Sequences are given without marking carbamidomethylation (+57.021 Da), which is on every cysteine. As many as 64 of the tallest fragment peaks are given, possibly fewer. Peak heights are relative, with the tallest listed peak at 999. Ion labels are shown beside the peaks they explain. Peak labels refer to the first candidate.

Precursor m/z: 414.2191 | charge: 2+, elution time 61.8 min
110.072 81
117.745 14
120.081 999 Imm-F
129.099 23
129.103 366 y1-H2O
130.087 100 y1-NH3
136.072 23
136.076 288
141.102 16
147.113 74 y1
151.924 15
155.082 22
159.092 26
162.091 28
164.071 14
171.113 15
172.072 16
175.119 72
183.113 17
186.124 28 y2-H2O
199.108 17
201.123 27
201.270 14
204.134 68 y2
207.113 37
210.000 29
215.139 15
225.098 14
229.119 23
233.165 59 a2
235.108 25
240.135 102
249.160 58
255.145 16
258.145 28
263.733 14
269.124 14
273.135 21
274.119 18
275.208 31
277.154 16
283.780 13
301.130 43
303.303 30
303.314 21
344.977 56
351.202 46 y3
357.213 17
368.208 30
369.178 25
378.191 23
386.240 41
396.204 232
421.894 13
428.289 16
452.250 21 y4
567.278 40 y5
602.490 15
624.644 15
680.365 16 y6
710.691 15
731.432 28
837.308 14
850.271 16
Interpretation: FLDTFGK
Assignment confidence: confident
PTMs: none | Bonds covered: 6 of 6 | Observed mass: 826.424 Da

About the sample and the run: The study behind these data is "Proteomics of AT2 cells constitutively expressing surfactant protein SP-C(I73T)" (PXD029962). The origin of the sample is Mus musculus. Recorded for this sample: strain: C57BL/6J; material: isolated lung alveolar type 2 cells; genotype: Sftpc I73T knock-in with Emc3 deletion in AT2 cells (I73T/CreERT;Emc3 flox/flox). The digest was prepared with trypsin. Spectra were acquired by HCD fragmentation; the instrument was Q Exactive HF.